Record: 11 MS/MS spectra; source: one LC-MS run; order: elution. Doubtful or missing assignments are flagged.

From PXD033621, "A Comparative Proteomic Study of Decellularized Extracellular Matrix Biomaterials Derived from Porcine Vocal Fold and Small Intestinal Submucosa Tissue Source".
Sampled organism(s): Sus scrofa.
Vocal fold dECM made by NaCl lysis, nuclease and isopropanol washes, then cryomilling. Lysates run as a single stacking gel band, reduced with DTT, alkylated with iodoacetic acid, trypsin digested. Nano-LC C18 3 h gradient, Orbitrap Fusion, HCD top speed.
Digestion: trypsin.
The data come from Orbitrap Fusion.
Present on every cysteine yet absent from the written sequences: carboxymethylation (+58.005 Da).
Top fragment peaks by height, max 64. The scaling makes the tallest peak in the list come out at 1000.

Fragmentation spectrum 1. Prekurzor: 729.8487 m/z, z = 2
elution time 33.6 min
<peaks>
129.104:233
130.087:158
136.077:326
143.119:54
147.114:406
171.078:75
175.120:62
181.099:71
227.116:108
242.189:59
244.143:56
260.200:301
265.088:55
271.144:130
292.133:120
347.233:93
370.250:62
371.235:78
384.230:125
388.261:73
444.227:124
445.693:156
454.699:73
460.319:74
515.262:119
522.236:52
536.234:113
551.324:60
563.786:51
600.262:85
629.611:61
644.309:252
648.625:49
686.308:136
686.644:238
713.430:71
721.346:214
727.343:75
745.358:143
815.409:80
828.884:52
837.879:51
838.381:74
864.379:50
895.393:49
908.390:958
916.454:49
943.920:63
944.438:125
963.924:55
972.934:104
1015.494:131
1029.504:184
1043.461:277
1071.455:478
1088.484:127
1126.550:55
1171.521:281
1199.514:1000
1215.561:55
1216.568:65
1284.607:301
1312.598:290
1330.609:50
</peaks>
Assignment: SRAEAETM[+31.9898]YQIK
Estimated confidence: good, 90%
Mods: dioxidation on M8; Monoisotopic mass: 1457.6820 Da; Mass error: +0.6 ppm; Backbone bonds with an ion: 9 of 11; Order taken from the database: S1-R2, A3-E4
Peak assignments: 1199.514 -> b10; 908.390 -> b8; 1071.455 -> b9; 147.114 -> y1; 136.077 -> Imm-Y; 260.200 -> y2; 1284.607 -> a11; 1312.598 -> b11; 1171.521 -> a10; 1043.461 -> a9; 644.309 -> b6; 129.104 -> y1-H2O; 721.346 -> prec-NH3++; 130.087 -> y1-NH3; 445.693 -> b8-H2O++; 745.358 -> b7; 1015.494 -> y8; 444.227 -> b4; 292.133 -> internal YQ; 515.262 -> b5; 536.234 -> b9++; 227.116 -> b2-NH3; 600.262 -> b10++; 815.409 -> y6; 371.235 -> y3-NH3; 727.343 -> b7-H2O; 388.261 -> y3; 454.699 -> b8++; 1216.568 -> y10 iso1; 370.250 -> y3-H2O; 551.324 -> y4; 242.189 -> y2-H2O; 244.143 -> b2; 1215.561 -> y10; 265.088 -> internal TM[+31.9898]

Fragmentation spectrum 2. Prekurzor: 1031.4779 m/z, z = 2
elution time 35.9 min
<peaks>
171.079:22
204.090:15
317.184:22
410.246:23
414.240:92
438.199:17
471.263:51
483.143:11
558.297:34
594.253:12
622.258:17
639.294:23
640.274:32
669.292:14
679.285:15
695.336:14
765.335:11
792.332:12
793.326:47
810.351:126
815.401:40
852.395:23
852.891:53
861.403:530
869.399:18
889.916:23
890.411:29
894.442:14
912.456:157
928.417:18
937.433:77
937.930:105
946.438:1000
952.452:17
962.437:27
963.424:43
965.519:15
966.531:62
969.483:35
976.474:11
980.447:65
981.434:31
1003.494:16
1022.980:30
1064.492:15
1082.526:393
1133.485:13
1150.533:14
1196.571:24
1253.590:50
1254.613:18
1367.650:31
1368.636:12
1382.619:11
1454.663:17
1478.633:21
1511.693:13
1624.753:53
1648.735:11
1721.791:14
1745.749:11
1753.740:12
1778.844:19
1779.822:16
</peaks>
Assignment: GLP[+15.9949]GPP[+15.9949]GSNGNP[+15.9949]GPP[+15.9949]GSSGPP[+15.9949]GK
Estimated confidence: fair, 75%
Peak assignments: 946.438 -> y21++; 861.403 -> y19++; 1082.526 -> y12; 912.456 -> y10; 937.930 -> y21-NH3++; 414.240 -> y4; 937.433 -> y21-H2O++; 980.447 -> b11; 852.891 -> y19-NH3++; 1624.753 -> y18; 471.263 -> y5; 1253.590 -> y14; 963.424 -> b11-NH3; 815.401 -> y9; 969.483 -> y11; 558.297 -> y6; 1367.650 -> y15; 1022.980 -> prec-NH3++; 890.411 -> y20++ iso1; 962.437 -> b11-H2O; 1196.571 -> y13; 889.916 -> y20++; 852.395 -> y19-H2O++; 171.079 -> internal P[+15.9949]G; 317.184 -> y3; 1778.844 -> y20; 952.452 -> y11-NH3; 1454.663 -> y16; 894.442 -> y10-H2O; 1150.533 -> b13; 695.336 -> b8; 1721.791 -> y19; 1133.485 -> b13-NH3; 1511.693 -> y17; 1648.735 -> b19

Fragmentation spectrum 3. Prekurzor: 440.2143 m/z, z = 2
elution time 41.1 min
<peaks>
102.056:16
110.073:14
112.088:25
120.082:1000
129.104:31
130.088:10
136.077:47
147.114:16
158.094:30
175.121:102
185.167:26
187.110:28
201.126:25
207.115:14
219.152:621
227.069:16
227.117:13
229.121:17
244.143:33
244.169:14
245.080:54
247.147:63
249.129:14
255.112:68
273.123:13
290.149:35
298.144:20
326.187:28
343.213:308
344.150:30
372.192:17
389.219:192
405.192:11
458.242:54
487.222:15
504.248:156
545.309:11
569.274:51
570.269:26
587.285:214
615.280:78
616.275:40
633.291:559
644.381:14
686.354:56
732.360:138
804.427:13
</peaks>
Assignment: FVEDVS[+27.9949]R
Estimated confidence: good, 90%
Mods: formylation on S6; Monoisotopic mass: 878.4134 Da; Mass error: +0.7 ppm; Backbone bonds with an ion: 6 of 6; Order taken from the database: none
Peak assignments: 120.082 -> Imm-F; 219.152 -> a2; 633.291 -> y5; 389.219 -> y3; 504.248 -> y4; 732.360 -> y6; 175.121 -> y1; 615.280 -> y5-H2O; 247.147 -> b2; 245.080 -> internal ED; 290.149 -> y2; 344.150 -> internal VED; 158.094 -> y1-NH3; 201.126 -> internal VE-CO; 112.088 -> Imm-R-NH3; 372.192 -> y3-NH3; 229.121 -> internal VE; 227.069 -> internal ED-H2O; 102.056 -> Imm-E; 487.222 -> y4-NH3; 273.123 -> y2-NH3

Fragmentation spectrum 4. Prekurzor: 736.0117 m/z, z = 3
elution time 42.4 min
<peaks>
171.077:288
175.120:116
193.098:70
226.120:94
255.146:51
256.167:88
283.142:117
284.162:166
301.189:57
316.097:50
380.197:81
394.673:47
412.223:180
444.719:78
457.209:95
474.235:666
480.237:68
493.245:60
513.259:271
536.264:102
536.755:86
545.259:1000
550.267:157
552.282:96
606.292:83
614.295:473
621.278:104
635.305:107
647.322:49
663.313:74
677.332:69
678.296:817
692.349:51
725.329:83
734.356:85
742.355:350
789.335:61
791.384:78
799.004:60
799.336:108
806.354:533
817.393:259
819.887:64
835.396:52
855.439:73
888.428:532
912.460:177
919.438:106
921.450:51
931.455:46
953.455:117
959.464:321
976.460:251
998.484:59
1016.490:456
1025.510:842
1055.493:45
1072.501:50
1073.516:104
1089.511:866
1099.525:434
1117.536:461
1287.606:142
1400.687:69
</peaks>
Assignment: GPAGPP[+15.9949]GPP[+15.9949]GAAGTP[+15.9949]GLQGM[+15.9949]P[+15.9949]GER
Estimated confidence: fair, 70%
Peak assignments: 545.259 -> y10++; 1089.511 -> y10; 1025.510 -> y10-CH4SO; 678.296 -> y6; 474.235 -> y4; 806.354 -> y7; 888.428 -> b11; 614.295 -> y6-CH4SO; 1117.536 -> b14; 1016.490 -> b13; 1099.525 -> b14-H2O; 742.355 -> b9-H2O; 959.464 -> b12; 171.077 -> internal P[+15.9949]G; 513.259 -> y10-CH4SO++; 817.393 -> b10; 976.460 -> y9; 412.223 -> internal P[+15.9949]GLQ; 912.460 -> y9-CH4SO; 284.162 -> internal P[+15.9949]GL; 550.267 -> b7; 1287.606 -> b16; 953.455 -> y20-H2O++; 283.142 -> b4; 175.120 -> y1; 919.438 -> y8; 621.278 -> y5; 457.209 -> y4-NH3; 226.120 -> b3; 380.197 -> b5; 855.439 -> y8-CH4SO; 1400.687 -> b17; 819.887 -> y17-H2O++; 493.245 -> b6; 998.484 -> b13-H2O; 255.146 -> a4; 647.322 -> b8; 394.673 -> y7-H2O++

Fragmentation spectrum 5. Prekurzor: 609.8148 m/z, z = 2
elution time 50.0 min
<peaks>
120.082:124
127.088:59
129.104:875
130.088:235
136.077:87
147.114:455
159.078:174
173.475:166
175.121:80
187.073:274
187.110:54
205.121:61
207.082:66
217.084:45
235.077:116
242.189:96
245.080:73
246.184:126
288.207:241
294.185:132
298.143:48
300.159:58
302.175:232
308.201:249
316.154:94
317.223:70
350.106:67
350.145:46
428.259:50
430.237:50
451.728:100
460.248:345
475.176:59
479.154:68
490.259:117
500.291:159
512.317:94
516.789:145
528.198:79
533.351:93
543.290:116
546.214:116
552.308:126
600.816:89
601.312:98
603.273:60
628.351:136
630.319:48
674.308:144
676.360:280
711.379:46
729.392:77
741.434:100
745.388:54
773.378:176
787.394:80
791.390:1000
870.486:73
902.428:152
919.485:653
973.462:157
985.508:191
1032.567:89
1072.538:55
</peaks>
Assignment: none found

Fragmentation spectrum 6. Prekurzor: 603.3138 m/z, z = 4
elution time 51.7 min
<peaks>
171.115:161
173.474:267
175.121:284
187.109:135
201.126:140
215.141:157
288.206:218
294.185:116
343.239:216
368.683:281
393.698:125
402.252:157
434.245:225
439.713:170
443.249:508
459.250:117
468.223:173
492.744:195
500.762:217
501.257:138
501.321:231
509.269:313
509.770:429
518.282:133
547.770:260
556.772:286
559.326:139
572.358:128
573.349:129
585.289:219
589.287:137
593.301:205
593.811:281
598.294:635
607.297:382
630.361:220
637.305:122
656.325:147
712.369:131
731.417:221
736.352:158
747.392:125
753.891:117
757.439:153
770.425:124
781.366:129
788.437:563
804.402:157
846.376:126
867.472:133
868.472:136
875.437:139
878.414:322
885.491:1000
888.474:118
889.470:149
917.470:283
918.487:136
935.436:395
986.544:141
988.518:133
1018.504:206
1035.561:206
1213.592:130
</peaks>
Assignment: RGAQADHFTQTPLTPGTEVQVR via the M+1 peak
Estimated confidence: firm, 99%
Mods: none; Monoisotopic mass: 2408.2197 Da; Backbone bonds with an ion: 12 of 21; Order taken from the database: R1-H7, F8-T9, P12-L13, Q20-V21
Peak assignments: 885.491 -> y8; 598.294 -> b11-H2O++; 788.437 -> y7; 443.249 -> y8++; 607.297 -> b11++; 556.772 -> b10++; 175.121 -> y1; 368.683 -> b7++; 547.770 -> b10-H2O++; 501.321 -> y4; 434.245 -> y8-H2O++; 731.417 -> y6; 630.361 -> y5; 492.744 -> b9++; 736.352 -> b7; 215.141 -> internal LT; 402.252 -> y3; 986.544 -> y9; 868.472 -> y8-NH3; 867.472 -> y8-H2O; 712.369 -> b13++; 1213.592 -> b11; 770.425 -> y7-H2O; 753.891 -> b14-H2O++

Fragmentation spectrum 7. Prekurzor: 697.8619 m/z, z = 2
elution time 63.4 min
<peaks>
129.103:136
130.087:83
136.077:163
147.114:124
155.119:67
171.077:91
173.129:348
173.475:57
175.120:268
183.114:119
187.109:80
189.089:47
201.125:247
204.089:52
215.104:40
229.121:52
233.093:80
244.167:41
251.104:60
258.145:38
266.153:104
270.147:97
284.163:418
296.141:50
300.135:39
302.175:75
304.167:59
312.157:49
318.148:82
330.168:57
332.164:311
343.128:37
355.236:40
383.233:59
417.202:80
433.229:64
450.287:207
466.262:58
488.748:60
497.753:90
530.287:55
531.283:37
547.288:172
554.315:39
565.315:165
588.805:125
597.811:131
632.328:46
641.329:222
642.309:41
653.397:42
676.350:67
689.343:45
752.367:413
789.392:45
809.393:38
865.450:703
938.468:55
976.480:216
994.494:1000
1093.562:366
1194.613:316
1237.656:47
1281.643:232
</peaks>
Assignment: no peptide assigned

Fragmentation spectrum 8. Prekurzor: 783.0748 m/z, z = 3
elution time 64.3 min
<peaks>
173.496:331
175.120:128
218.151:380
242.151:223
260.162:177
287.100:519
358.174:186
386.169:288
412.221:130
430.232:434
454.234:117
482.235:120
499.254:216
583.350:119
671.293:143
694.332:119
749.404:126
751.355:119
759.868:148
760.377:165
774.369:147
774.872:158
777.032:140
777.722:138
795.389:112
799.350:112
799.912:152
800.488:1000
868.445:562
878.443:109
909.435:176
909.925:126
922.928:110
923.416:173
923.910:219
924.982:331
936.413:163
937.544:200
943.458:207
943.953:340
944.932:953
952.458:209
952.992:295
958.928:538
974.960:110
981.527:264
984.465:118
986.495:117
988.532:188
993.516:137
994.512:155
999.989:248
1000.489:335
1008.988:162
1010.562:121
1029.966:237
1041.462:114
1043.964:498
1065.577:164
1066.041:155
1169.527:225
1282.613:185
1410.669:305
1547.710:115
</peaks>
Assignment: DGNVLLHEM[+31.9898]QIQHPTASLIAK
Estimated confidence: good, 90%
Mods: dioxidation on M9; Monoisotopic mass: 2346.2002 Da; Mass error: +1.0 ppm; Backbone bonds with an ion: 14 of 20; Order taken from the database: D1-N3, P14-S17, A20-K21
Peak assignments: 800.488 -> y8; 868.445 -> y15++; 287.100 -> b3; 218.151 -> y2; 943.953 -> b17-NH3++; 1000.489 -> b18-NH3++; 924.982 -> y16++; 1410.669 -> b12; 386.169 -> b4; 981.527 -> y17++; 999.989 -> b18-H2O++; 1169.527 -> b10; 242.151 -> internal QI; 499.254 -> b5; 952.458 -> b17++; 943.458 -> b17-H2O++; 937.544 -> y9; 358.174 -> a4; 1282.613 -> b11; 1008.988 -> b18++; 774.872 -> b13++ iso1; 799.912 -> y14++; 774.369 -> b13++; 749.404 -> b7; 583.350 -> internal PTASLI; 1547.710 -> b13; 1041.462 -> b9; 878.443 -> b8

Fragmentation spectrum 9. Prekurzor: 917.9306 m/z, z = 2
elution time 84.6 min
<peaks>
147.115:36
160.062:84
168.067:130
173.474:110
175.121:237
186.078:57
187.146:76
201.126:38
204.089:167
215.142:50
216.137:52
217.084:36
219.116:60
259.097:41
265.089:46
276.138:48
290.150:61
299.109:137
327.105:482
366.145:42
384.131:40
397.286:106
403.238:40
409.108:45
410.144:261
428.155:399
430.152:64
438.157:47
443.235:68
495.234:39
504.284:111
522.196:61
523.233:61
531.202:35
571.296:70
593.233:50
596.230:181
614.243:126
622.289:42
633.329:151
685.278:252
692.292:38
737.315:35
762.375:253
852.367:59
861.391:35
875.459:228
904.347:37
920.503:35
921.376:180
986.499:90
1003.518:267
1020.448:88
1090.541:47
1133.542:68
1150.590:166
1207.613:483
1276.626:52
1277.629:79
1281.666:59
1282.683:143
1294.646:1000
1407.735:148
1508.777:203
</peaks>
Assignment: YM[+31.9898]TISGFQIEETIDR
Estimated confidence: good, 85%
Mods: dioxidation on M2; Monoisotopic mass: 1833.8455 Da; Mass error: +0.6 ppm; Backbone bonds with an ion: 13 of 14; Order taken from the database: Y1-M2
Peak assignments: 1294.646 -> y11; 1207.613 -> y10; 327.105 -> b2; 428.155 -> b3; 1003.518 -> y8; 410.144 -> b3-H2O; 762.375 -> y6; 175.121 -> y1; 875.459 -> y7; 1508.777 -> y13; 1150.590 -> y9; 633.329 -> y5; 1407.735 -> y12; 299.109 -> a2; 504.284 -> y4; 986.499 -> y8-NH3; 1277.629 -> y11-NH3; 187.146 -> internal TI-CO; 523.233 -> b4-H2O; 290.150 -> y2; 1276.626 -> y11-H2O; 215.142 -> internal TI; 276.138 -> internal FQ; 265.089 -> internal M[+31.9898]T; 259.097 -> internal EE; 403.238 -> y3; 201.126 -> internal IS

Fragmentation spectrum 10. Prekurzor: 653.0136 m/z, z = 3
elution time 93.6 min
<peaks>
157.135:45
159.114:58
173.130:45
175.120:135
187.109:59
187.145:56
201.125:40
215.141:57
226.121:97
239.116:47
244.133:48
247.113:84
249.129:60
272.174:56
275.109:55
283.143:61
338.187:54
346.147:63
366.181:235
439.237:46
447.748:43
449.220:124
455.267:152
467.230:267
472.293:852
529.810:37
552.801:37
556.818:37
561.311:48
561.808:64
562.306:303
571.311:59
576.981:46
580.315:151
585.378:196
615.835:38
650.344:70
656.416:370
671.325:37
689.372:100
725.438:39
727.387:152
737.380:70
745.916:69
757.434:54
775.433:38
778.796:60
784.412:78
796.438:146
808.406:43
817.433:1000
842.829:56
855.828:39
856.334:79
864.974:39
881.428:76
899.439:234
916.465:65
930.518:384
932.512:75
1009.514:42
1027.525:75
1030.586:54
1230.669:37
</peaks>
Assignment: [+27.9949]-SIHTLFGDKLCAIPSLR
Estimated confidence: fair, 80%
Other contenders: S[+27.9949]IHTLFGDKLCAIPSLR [speculative, 10%]
Peak assignments (top candidate): 817.433 -> y7; 472.293 -> y4; 930.518 -> y8; 656.416 -> y6; 562.306 -> b5-H2O; 467.230 -> b4; 366.181 -> b3; 899.439 -> b8; 585.378 -> y5; 727.387 -> b6; 455.267 -> y4-NH3; 580.315 -> b5; 796.438 -> y14++; 175.120 -> y1; 449.220 -> b4-H2O; 689.372 -> y12++; 247.113 -> internal LC-CO; 784.412 -> b7; 881.428 -> b8-H2O; 1027.525 -> b9; 745.916 -> y13++; 561.808 -> b10-H2O++; 346.147 -> internal LCA; 215.141 -> internal TL; 187.145 -> internal TL-CO; 275.109 -> internal LC; 338.187 -> a3; 244.133 -> internal DK; 239.116 -> internal HT; 576.981 -> y15+++; 439.237 -> a4; 1009.514 -> b9-H2O; 201.125 -> a2; 864.974 -> y15++; 615.835 -> y11++; 1230.669 -> y11; 529.810 -> y9++

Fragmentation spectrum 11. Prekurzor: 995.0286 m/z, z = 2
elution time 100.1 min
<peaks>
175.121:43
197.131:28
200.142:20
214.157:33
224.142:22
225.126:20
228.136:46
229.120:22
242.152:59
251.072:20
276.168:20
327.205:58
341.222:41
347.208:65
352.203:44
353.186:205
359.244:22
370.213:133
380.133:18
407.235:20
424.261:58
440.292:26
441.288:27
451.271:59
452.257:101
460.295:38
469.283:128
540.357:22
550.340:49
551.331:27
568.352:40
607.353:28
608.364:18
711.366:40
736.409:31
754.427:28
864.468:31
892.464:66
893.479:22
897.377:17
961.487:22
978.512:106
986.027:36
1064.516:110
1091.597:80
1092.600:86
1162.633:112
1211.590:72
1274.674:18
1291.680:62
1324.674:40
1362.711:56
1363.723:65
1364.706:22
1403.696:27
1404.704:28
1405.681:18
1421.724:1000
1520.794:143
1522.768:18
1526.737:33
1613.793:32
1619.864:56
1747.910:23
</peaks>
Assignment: QLQVVPLFGDM[+31.9898]QIELAR
Estimated confidence: good, 85%
Mods: dioxidation on M11; Monoisotopic mass: 1988.0401 Da; Mass error: +1.3 ppm; Backbone bonds with an ion: 10 of 16; Order taken from the database: Q1-L2, G9-D10, M11-E14, L15-A16
Peak assignments: 1421.724 -> y12; 353.186 -> b3-NH3; 1520.794 -> y13; 370.213 -> b3; 469.283 -> b4; 1064.516 -> y9; 452.257 -> b4-NH3; 1211.590 -> y10; 892.464 -> y7; 242.152 -> b2; 451.271 -> b4-H2O; 424.261 -> internal QVVP; 327.205 -> internal QVV; 1619.864 -> y14; 550.340 -> b5-H2O; 228.136 -> internal QV; 352.203 -> b3-H2O; 175.121 -> y1; 341.222 -> internal LQV; 711.366 -> y12++; 568.352 -> b5; 1324.674 -> y11; 986.027 -> prec-H2O++; 214.157 -> a2; 1613.793 -> b14-NH3; 1404.704 -> y12-NH3; 197.131 -> internal VP; 441.288 -> a4; 440.292 -> internal LQVV; 1747.910 -> y15; 540.357 -> a5; 359.244 -> y3; 224.142 -> b2-H2O; 225.126 -> b2-NH3; 200.142 -> internal QV-CO